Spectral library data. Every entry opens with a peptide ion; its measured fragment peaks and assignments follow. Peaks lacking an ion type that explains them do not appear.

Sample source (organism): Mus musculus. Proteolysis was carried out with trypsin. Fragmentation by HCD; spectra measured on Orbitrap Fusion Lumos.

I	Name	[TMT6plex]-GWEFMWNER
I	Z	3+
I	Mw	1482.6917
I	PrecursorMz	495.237
{104.053, 54} <imm(M)>
{120.081, 298} <imm(F)>
{159.092, 253} <imm(W)>
{175.119, 213} <y_1>
{216.097, 37} <internal-NE-CO>
{230.170, 181} <cleaved tag>
{244.092, 41} <internal-NE>
{287.191, 247} <b_1>
{294.131, 86} <y_4-NH3(2+)>
{304.161, 51} <y_2>
{401.177, 126} <y_3-NH3>
{418.203, 269} <y_3>
{445.278, 163} <a_2>
{473.272, 264} <b_2>
{574.318, 318} <a_3>
{602.313, 1000} <b_3>
{604.283, 603} <y_4>
{721.386, 182} <a_4>
{735.324, 251} <y_5>
{749.381, 274} <b_4>
{882.395, 51} <y_6>
//
Confidence: 99%

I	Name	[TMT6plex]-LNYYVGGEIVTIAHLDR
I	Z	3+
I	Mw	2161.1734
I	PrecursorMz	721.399
{110.071, 157} <imm(H)>
{136.076, 393} <imm(Y)>
{175.119, 389} <y_1>
{230.170, 769} <cleaved tag>
{251.150, 148} <internal-HL>
{315.259, 154} <a_1>
{343.254, 318} <b_1>
{457.296, 406} <b_2>
{540.288, 178} <y_4>
{592.364, 166} <a_3>
{611.324, 303} <y_5>
{620.361, 1000} <b_3>
{724.408, 155} <y_6>
{783.424, 682} <b_4>
{825.458, 438} <y_7>
{882.492, 227} <b_5>
{924.523, 439} <y_8>
{996.534, 233} <b_7>
{1037.604, 155} <y_9>
{1097.579, 173} <a_8>
{1125.574, 629} <b_8>
{1280.692, 215} <y_12>
//
Confidence: 99%

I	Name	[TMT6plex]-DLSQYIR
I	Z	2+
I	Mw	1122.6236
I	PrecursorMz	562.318
{136.076, 264} <imm(Y)>
{158.092, 92} <y_1-NH3>
{175.119, 623} <y_1>
{230.170, 746} <cleaved tag>
{271.176, 144} <y_2-NH3>
{345.197, 367} <b_1>
{379.161, 74} <internal-SQY>
{434.239, 86} <y_3-NH3>
{458.281, 222} <b_2>
{527.302, 120} <b_3-H2O>
{545.313, 325} <b_3>
{553.313, 75} <prec-H2O(2+)>
{645.376, 214} <a_4>
{655.360, 157} <b_4-H2O>
{666.356, 159} <y_5>
{673.371, 1000} <b_4>
{779.440, 805} <y_6>
{808.440, 261} <a_5>
{836.434, 599} <b_5>
//
Confidence: 99%

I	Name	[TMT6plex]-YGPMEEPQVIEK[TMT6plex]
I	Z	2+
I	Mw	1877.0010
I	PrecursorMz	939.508
{226.118, 260} <internal-PQ>
{230.170, 1000} <cleaved tag>
{325.186, 134} <internal-PQV>
{358.142, 45} <internal-PME>
{365.239, 197} <a_1>
{376.276, 346} <y_1>
{393.233, 212} <b_1>
{415.163, 50} <internal-GPME>
{450.255, 203} <b_2>
{487.186, 48} <internal-PMEE>
{487.307, 47} <y_2-H2O>
{505.318, 238} <y_2>
{618.401, 272} <y_3>
{650.353, 91} <a_4>
{678.348, 138} <b_4>
{717.469, 50} <y_4>
{779.395, 190} <a_5>
{807.389, 332} <b_5>
{908.437, 158} <a_6>
{936.431, 397} <b_6>
{942.580, 439} <y_6>
{1071.623, 69} <y_7>
{1161.543, 151} <b_8>
{1260.609, 106} <b_9>
//
Confidence: 99%

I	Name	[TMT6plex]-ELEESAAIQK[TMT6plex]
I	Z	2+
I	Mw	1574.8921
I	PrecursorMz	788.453
{230.170, 1000} <cleaved tag>
{331.217, 116} <a_1>
{359.212, 312} <b_1>
{376.275, 339} <y_1>
{472.296, 162} <b_2>
{504.333, 204} <y_2>
{601.338, 140} <b_3>
{617.417, 108} <y_3>
{688.456, 104} <y_4>
{730.380, 183} <b_4>
{817.414, 91} <b_5>
{860.455, 73} <a_6>
{888.450, 191} <b_6>
{959.487, 320} <b_7>
{975.569, 67} <y_7>
{1072.570, 149} <b_8>
//
Confidence: 99%